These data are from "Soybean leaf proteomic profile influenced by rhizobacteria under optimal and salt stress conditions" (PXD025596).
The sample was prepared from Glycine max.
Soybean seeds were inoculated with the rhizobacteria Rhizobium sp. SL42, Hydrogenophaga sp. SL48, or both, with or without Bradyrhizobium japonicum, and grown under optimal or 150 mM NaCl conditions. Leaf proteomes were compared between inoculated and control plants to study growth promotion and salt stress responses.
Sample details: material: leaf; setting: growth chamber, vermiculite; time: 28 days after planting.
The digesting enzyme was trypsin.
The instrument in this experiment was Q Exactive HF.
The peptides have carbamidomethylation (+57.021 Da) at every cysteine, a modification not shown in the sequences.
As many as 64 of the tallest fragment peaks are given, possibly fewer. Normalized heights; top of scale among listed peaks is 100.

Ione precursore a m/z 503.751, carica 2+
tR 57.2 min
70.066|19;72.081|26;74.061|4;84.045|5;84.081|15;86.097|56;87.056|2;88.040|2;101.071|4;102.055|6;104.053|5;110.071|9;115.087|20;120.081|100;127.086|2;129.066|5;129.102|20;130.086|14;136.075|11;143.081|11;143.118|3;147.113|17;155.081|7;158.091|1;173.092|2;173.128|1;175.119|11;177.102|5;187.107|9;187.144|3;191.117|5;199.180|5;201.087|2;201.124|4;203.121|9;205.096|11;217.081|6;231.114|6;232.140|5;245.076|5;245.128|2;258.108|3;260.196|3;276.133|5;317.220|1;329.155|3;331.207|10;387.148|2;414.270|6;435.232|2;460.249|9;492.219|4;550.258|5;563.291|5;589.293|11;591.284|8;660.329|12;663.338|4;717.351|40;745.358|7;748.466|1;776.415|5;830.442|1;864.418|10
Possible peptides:
1. AAFGAEEVGR, 99%
Modifications: none
Theoretical neutral mass: 1005.4880 Da
Matched intensity: 52%
Cleavages seen: 8 of 9
From protein: VOC domain-containing protein (LOC100306467, C6SZI9)
Protein positions: 45-54
Precursor neutral mass: 1005.487 Da
Peak annotations: 175.12 (y1), 232.14 (y2), 331.21 (y3), 460.25 (y4), 589.29 (y5), 660.33 (y6), 717.35 (y7), 864.42 (y8), 143.08 (b2), 158.09 (y1-NH3), 115.09 (a2), 101.07 (internal GA-CO), 129.07 (internal GA), 173.09 (internal AE-CO), 177.10 (internal FG-CO), 201.09 (internal AE), 205.10 (internal FG), 258.11 (internal GAE), 276.13 (internal AFG), 387.15 (internal GAEE), 72.08 (imm V), 84.05 (imm E-H2O), 102.06 (imm E), 120.08 (imm F)